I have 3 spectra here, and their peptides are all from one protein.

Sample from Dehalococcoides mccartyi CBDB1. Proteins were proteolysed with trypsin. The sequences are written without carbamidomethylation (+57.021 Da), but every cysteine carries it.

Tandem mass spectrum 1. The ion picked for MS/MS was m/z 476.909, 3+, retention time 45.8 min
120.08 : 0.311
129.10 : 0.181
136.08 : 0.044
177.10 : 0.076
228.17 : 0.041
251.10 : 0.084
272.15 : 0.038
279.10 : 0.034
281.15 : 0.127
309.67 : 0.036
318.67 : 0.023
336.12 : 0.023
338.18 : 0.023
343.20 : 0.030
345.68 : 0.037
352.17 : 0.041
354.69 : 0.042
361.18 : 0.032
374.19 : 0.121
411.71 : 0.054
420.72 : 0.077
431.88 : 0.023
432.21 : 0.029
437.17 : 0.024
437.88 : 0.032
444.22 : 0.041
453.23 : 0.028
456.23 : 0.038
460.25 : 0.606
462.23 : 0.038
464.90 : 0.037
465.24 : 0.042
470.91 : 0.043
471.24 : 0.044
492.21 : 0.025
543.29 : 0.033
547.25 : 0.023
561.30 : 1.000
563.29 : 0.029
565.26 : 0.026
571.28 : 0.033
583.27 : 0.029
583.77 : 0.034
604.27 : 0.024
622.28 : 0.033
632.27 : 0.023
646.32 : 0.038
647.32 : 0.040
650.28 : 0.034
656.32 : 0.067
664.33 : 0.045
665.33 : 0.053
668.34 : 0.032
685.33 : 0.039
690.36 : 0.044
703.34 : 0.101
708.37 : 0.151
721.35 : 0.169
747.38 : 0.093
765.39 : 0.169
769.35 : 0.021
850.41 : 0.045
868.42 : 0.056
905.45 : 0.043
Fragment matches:
561.30 → y5
460.25 → y4
120.08 → imm F
765.39 → y7
721.35 → b7
708.37 → y6
281.15 → y5^2
374.19 → y7-H2O^2
703.34 → b7-H2O
747.38 → y7-H2O
251.10 → int. DY-CO
656.32 → b12^2
868.42 → b8
665.33 → y12^2
664.33 → b6
850.41 → b8-H2O
690.36 → y6-H2O
136.08 → imm Y
471.24 → p-H2O^3 isotope
470.91 → p-H2O^3
905.45 → y9-H2O
354.69 → y6^2
444.22 → int. TGRE
228.17 → b2
352.17 → b7-H2O^2
647.32 → b12-H2O^2
646.32 → b6-H2O
462.23 → y9^2
272.15 → y5-H2O^2
345.68 → y6-H2O^2
279.10 → int. DY
543.29 → y5-H2O
361.18 → b7^2
343.20 → b3
563.29 → b5
453.23 → y9-H2O^2
437.17 → int. DYGT
336.12 → int. DYG
Candidates, best first:
#1 VKDYGTGFTGREV - 0.99

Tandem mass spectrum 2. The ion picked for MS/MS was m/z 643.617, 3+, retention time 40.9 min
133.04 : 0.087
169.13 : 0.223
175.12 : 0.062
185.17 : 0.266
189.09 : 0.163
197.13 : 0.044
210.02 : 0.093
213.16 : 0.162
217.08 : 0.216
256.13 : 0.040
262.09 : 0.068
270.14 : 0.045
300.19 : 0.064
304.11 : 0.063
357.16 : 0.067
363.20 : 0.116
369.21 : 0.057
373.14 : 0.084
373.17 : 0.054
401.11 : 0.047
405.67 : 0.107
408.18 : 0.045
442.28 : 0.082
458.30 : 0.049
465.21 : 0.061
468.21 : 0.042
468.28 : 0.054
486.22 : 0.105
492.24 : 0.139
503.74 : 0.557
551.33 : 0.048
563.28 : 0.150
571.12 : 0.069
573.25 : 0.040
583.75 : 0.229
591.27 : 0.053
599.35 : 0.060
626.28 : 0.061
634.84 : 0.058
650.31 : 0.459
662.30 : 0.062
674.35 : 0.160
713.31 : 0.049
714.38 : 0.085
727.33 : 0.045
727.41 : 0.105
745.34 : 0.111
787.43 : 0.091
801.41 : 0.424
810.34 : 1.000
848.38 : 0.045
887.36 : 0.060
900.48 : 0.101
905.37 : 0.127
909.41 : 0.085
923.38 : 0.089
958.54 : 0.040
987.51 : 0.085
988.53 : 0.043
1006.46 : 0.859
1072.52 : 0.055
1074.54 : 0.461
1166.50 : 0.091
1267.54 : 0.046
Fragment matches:
810.34 → y7
1006.46 → y9
503.74 → y9^2
650.31 → y6
583.75 → y10^2
169.13 → int. PV-CO
217.08 → b2
189.09 → a2
563.28 → y5
492.24 → y4
905.37 → b9-H2O
363.20 → y3
745.34 → b8-H2O
405.67 → y7^2
486.22 → b5-H2O
1166.50 → y10
923.38 → b9
133.04 → imm C(cam)
909.41 → y8
373.14 → b4-H2O
262.09 → int. TC
357.16 → int. CPV
304.11 → b3
175.12 → y1
662.30 → b7
591.27 → b6
713.31 → y13^2
1267.54 → y11
848.38 → y16-NH3^2
197.13 → int. PV
573.25 → b6-H2O
Candidates, best first:
#1 SESSLSATCPVCSAESTR - 0.99

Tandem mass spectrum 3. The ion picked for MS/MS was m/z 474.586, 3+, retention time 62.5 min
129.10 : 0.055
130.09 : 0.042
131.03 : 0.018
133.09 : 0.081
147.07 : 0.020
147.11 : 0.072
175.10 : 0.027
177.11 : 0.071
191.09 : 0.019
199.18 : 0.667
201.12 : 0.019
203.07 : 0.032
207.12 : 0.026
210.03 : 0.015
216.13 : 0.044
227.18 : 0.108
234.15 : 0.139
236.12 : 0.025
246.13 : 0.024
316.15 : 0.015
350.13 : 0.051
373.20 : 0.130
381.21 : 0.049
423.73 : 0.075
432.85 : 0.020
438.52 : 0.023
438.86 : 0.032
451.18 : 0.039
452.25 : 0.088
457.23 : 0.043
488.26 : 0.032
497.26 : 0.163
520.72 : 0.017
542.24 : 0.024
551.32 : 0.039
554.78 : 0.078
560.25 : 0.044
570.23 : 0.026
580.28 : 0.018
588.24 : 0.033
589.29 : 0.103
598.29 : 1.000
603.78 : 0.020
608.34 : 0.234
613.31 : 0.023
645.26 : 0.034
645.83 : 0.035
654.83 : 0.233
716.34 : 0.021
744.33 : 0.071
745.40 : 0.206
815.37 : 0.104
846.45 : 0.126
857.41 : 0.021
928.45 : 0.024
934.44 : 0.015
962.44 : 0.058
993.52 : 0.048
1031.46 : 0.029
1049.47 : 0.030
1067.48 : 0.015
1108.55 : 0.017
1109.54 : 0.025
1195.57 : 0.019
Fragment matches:
598.29 → y11^2
199.18 → a2
608.34 → y6
654.83 → y12^2
745.40 → y7
497.26 → y9^2
234.15 → y2
373.20 → y7^2
846.45 → y8
227.18 → b2
589.29 → y11-H2O^2
452.25 → y4
554.78 → y10^2
423.73 → y8^2
147.11 → y1
129.10 → y1-H2O
350.13 → int. SDF
381.21 → y3
993.52 → y9
216.13 → y2-H2O
130.09 → y1-NH3
451.18 → int. SDFT
551.32 → y5
645.83 → y12-H2O^2
488.26 → y9-H2O^2
203.07 → int. SD
1195.57 → y11
201.12 → int. IS
1108.55 → y10
316.15 → int. ISD
Candidates, best first:
#1 IISDFTHGVAFSK - 0.99

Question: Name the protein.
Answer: Conserved domain protein (cbdbA688, A0A916KM89).

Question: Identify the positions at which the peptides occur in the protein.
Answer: SESSLSATCPVCSAESTR (22-39), IISDFTHGVAFSK (40-52), VKDYGTGFTGREV (116-128).

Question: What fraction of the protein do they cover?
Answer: Residue count: 44 covered of 128 total (34%).